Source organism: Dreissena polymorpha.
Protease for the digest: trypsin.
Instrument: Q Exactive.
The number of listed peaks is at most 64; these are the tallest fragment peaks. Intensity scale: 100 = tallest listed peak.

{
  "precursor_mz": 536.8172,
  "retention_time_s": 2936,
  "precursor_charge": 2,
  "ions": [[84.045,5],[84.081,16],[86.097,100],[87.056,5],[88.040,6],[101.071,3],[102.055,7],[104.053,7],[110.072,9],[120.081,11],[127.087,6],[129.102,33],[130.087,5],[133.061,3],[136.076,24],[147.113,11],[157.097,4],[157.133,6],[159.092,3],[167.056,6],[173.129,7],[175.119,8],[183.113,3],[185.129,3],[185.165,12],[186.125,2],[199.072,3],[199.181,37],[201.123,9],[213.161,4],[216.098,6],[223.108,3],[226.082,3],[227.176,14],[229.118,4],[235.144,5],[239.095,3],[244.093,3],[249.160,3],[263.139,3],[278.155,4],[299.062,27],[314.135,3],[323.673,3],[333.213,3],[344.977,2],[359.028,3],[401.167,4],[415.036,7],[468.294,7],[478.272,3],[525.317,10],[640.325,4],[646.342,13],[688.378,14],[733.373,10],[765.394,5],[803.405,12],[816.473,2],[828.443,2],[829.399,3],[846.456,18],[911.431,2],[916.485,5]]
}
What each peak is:
| m/z | ion |
|---|---|
| 84.081 | imm(K-NH3) |
| 86.097 | imm(L/I) |
| 88.040 | imm(D) |
| 129.102 | y1-H2O |
| 130.087 | y1-NH3 |
| 147.113 | y1 |
| 199.181 | a2 |
| 227.176 | b2 |
| 314.135 | internal PTD |
| 323.673 | y6++ |
| 333.213 | y3 |
| 401.167 | internal SPTD |
| 646.342 | y6 |
| 733.373 | y7 |
| 828.443 | y8-H2O |
| 846.456 | y8 |
Proposed peptide: LILSPTDSVK - very strong, 99%
Chemical formula: C48H85N11O16 | Monoisotopic mass: 1071.6176 Da | Share of listed intensity explained: 49% | Cleavages seen: 5 of 9 | Source protein: Uncharacterized protein (DPMN_032401, A0A9D4M446) | Residues: 416-425 | Observed mass: 1071.620 Da | Order not shown by the fragments: P5-D7, S8-V9